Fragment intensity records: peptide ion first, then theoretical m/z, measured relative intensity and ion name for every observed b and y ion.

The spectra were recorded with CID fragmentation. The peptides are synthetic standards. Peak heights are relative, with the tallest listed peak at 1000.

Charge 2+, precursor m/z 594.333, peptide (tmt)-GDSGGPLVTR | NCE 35
(175.1190,90) y1
(276.1666,50) y2
(287.1917,80) b1
(293.1896,20) y5++
(321.7003,30) y6++
(375.2350,80) y3
(393.7271,20) y8++
(402.2186,850) b2
(451.2405,50) y9++
(488.3191,90) y4
(489.2506,120) b3
(546.2721,130) b4
(585.3719,650) y5
(603.2936,320) b5
(642.3933,90) y6
(699.4148,150) y7
(700.3463,130) b6
(786.4468,1000) y8
(813.4304,730) b7
(901.4738,50) y9
(912.4988,370) b8
(1013.5465,220) b9

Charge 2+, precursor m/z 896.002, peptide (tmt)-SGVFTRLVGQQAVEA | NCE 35
(317.2022,20) b1
(374.2237,20) b2
(473.2921,50) b3
(495.8003,20) b7++
(545.3345,30) b8++
(573.8453,10) b9++
(620.3605,40) b4
(637.8746,80) b10++
(702.3417,450) y7
(721.4082,30) b5
(737.9042,880) y14++
(786.9566,900) b13++
(801.4101,20) y8
(851.4779,1000) b14++
(877.5093,40) b6
(990.5934,40) b7
(1070.5953,30) y10
(1089.6617,130) b8
(1146.6832,30) b9
(1171.6429,20) y11
(1274.7418,50) b10
(1318.7114,40) y12
(1402.8004,20) b11
(1473.8375,20) b12
(1474.8013,40) y14
(1572.9059,10) b13

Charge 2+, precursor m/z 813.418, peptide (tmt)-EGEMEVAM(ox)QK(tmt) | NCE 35
(359.2128,290) b1
(376.2757,250) y1
(416.2343,90) b2
(504.3343,240) y2
(541.2828,20) y7++
(545.2769,1000) b3
(634.3148,10) y9++
(651.3697,240) y3
(676.3173,250) b4
(722.4068,280) y4
(805.3599,700) b5
(821.4752,50) y5
(904.4283,420) b6
(950.5178,130) y6
(975.4655,390) b7
(1081.5583,190) y7
(1122.5009,60) b8
(1210.6010,50) y8
(1250.5594,70) b9
(1267.6224,210) y9

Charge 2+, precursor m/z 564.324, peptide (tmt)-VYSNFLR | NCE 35
(175.1190,260) y1
(288.2030,30) y2
(329.2386,380) b1
(435.2714,40) y3
(492.3019,190) b2
(549.3143,100) y4
(579.3340,100) b3
(636.3464,180) y5
(693.3769,600) b4
(799.4097,920) y6
(840.4453,1000) b5
(953.5294,700) b6

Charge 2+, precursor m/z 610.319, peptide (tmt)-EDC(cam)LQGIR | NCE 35
(175.1190,60) y1
(345.2245,60) y3
(359.2128,130) b1
(473.2831,100) y4
(474.2397,1000) b2
(586.3671,70) y5
(634.2704,150) b3
(746.3978,950) y6
(747.3544,410) b4
(861.4247,230) y7
(875.4130,330) b5
(932.4345,430) b6
(1045.5186,360) b7

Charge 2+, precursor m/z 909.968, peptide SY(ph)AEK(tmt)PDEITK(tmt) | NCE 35
(331.0690,20) b2
(376.2757,200) y1
(402.1061,70) b3
(477.3234,160) y2
(590.4075,170) y3
(644.8975,590) y7++
(709.4188,120) y8++
(719.4501,600) y4
(722.3339,10) b10++
(744.9373,220) y9++
(834.4770,70) y5
(866.4521,70) y10++
(888.4066,1000) b5
(931.5298,900) y6
(985.4594,20) b6
(1100.4863,540) b7
(1229.5288,90) b8
(1288.7877,10) y7
(1342.6129,90) b9
(1417.8303,10) y8
(1443.6606,40) b10